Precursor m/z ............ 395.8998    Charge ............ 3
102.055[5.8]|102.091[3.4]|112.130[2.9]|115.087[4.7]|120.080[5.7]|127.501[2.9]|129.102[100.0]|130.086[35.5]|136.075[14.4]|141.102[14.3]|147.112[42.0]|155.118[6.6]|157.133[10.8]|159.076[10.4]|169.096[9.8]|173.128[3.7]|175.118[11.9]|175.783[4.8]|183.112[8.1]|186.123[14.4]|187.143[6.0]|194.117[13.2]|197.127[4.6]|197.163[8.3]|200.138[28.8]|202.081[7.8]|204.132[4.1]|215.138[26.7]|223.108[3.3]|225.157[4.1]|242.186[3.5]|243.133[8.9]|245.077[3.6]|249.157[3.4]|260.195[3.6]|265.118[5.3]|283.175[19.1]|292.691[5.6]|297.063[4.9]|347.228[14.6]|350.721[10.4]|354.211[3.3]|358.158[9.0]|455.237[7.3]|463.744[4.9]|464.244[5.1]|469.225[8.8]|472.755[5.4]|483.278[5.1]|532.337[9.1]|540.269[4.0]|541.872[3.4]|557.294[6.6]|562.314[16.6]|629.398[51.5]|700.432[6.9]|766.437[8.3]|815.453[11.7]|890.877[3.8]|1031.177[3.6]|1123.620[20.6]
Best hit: KLEDAPK(cam)SIK, 0.90
Modifications: carbamidomethylation on K7 | Molecular formula: C52H92N14O17 | Monoisotopic mass: 1184.6765 Da | Precursor error: +0.9 ppm | Intensity explained: 51% | Bonds covered: 8 of 9 | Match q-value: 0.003 | Neutral mass: 1184.678 Da | Stretches of unproven order: K1-L2
Fragment matches: y1-H2O at 129.102; y5 at 629.398; y1 at 147.112; y1-NH3 at 130.086; y3 at 347.228; y7 at 815.453; y6 2+ at 350.721; y4 at 532.337; int. LED at 358.158; b4-NH3 at 469.225; b8-NH3 2+ at 455.237; y6 at 700.432; b5 at 557.294; immonium E at 102.055; y8 2+ at 472.755; y8-NH3 2+ at 464.244; b8 2+ at 463.744; b2-NH3 at 225.157; b5-NH3 at 540.269; y2 at 260.195; b2 at 242.186; int. APK(cam) at 354.211

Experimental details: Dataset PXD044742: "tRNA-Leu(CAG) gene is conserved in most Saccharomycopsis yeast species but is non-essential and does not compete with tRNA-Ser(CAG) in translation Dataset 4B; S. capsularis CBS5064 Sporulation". The origin of the sample is Saccharomycopsis capsularis. Sample details: strain: CBS 5064; material: cells; treatment: sporulation conditions; medium: YM agar; time: 24 days at 25 °C. The protease used was trypsin. The instrument used was Q Exactive. Multiply charged fragments may be listed at their singly charged m/z, since the data were charge-deconvoluted.